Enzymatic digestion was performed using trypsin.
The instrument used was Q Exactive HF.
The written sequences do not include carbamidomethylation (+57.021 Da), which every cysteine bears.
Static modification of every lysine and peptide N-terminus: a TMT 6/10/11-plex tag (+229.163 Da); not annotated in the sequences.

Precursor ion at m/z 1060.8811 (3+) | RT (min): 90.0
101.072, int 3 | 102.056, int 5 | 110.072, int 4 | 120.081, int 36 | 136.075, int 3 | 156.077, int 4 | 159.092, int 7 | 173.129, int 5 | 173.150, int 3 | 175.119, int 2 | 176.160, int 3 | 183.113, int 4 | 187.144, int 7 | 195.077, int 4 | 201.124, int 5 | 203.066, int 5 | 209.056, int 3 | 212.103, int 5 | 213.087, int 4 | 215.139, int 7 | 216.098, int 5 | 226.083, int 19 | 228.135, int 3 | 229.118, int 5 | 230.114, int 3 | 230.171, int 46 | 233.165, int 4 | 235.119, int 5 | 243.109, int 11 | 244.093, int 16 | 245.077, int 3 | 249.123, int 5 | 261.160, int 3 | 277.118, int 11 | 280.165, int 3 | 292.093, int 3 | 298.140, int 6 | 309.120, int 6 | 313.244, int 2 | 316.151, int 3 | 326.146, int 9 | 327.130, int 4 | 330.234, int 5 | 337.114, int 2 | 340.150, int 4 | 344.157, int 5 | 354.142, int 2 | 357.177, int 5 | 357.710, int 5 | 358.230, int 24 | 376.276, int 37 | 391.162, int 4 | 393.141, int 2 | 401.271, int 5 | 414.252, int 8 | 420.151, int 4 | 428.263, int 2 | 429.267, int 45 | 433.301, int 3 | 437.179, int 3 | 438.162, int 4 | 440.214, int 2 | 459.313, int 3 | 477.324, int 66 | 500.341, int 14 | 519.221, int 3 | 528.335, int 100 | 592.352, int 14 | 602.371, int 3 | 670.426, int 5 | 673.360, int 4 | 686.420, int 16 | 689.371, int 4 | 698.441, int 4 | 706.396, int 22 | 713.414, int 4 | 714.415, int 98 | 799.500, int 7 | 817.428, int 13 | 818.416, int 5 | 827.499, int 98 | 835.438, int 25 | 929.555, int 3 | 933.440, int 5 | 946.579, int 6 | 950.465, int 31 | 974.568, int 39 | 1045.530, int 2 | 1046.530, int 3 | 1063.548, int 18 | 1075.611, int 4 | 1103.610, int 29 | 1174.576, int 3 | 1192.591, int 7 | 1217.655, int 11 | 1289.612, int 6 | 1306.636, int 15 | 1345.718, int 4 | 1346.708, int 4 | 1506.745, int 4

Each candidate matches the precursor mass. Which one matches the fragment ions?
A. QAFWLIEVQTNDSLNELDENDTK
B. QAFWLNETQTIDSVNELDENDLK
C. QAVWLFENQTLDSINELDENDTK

Answer: C (QAVWLFENQTLDSINELDENDTK).

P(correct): 99%
Peak labels:
- y1, 376.276
- y2, 477.324
- y3, 592.352
- y4, 706.396
- y5, 835.438
- y6, 950.465
- y7, 1063.548
- y8, 1192.591
- y9, 1306.636
- y11, 1506.745
- b1, 358.230
- b2, 429.267
- b3, 528.335
- b4, 714.415
- b5, 827.499
- b6, 974.568
- b7, 1103.610
- b8, 1217.655
- b9, 1345.718
- y2-H2O, 459.313
- y4-NH3, 689.371
- y5-H2O, 817.428
- y5-NH3, 818.416
- y6-NH3, 933.440
- y7-H2O, 1045.530
- y7-NH3, 1046.530
- y8-H2O, 1174.576
- y9-NH3, 1289.612
- a1, 330.234
- a2, 401.271
- a3, 500.341
- a4, 686.420
- a5, 799.500
- a6, 946.579
- a7, 1075.611
- internal SI-CO, 173.129
- internal SI-H2O, 183.113
- internal TL-CO, 187.144
- internal SI, 201.124
- internal DS, 203.066
- internal QT-H2O, 212.103
- internal TL, 215.139
- internal EN-CO, 216.098
- internal EN-H2O, 226.083
- internal IN, 228.135
- internal LD, 229.118
- internal QT, 230.114
- internal LF-CO, 233.165
- internal NQ, 243.109
- internal EN, 244.093
- internal DE, 245.077
- internal FE-CO, 249.123
- internal LF, 261.160
- internal FE, 277.118
- internal LDS-H2O, 298.140
- internal LDS, 316.151
- internal NQT-H2O, 326.146
- internal NQT, 344.157
- internal INE, 357.177
- internal FEN, 391.162
- internal FENQ, 519.221
- immonium Q, 101.072
- immonium E, 102.056
- immonium F, 120.081
- immonium W, 159.092
- intact tag, 230.171